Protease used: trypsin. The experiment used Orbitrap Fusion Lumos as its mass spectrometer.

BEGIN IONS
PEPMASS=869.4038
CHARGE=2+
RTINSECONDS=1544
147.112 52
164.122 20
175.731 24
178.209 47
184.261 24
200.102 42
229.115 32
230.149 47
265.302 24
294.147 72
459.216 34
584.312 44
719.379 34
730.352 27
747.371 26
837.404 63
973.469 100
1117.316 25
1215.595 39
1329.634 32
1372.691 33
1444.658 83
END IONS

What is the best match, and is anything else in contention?
  AQLDRYPELENDM(ox)K (99%)

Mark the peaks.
[(147.112, "y1"), (200.102, "b2"), (229.115, "int(LD)"), (230.149, "y2-64"), (294.147, "y2"), (459.216, "y4-64"), (584.312, "b5"), (719.379, "a6"), (730.352, "b6-17"), (747.371, "b6"), (837.404, "precursor-64(2+)"), (973.469, "b8"), (1215.595, "b10"), (1329.634, "b11"), (1444.658, "b12")]

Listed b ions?
b2, b5, b6, b8, b10, b11 and b12.